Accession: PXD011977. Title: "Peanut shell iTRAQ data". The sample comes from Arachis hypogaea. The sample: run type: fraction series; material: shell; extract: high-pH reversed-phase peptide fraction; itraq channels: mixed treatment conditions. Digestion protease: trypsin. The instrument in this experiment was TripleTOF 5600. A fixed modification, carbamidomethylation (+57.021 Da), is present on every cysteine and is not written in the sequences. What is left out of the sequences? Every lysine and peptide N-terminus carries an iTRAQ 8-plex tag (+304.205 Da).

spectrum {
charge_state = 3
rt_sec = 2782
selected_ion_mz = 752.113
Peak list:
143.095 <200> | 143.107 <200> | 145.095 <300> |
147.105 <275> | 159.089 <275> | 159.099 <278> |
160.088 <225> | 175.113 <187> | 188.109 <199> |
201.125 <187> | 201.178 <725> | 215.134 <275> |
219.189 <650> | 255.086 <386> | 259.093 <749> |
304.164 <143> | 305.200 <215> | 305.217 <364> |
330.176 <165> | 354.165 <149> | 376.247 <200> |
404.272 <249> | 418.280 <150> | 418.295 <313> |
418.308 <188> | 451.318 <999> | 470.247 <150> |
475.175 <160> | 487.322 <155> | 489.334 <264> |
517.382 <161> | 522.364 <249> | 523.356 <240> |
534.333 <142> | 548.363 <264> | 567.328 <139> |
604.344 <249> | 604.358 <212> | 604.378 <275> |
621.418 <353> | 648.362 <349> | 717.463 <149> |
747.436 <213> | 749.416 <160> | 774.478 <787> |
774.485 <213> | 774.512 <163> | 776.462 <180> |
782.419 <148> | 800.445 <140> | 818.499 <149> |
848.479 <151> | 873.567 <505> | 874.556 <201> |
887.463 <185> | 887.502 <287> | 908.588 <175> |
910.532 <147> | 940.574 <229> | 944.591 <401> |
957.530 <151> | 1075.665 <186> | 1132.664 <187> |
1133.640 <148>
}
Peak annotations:
| m/z | ion |
|---|---|
| 451.318 | y1 |
| 522.364 | y2 |
| 621.418 | y3 |
| 418.295 | b1 |
| 489.334 | b2 |
| 604.358 | b3 |
| 774.478 | b5 |
| 944.591 | b7 |
Assignment: LADIGVAMGITGTEVAK, very high, 99%
Elemental formula: C85[13C]14H172N24[15N]2O30S; Calculated monoisotopic mass: 2253.2864 Da; Bonds covered: 8 of 16; Measured neutral mass: 2253.317 Da; Order taken from the database: I4-G5, V6-A7, M8-E14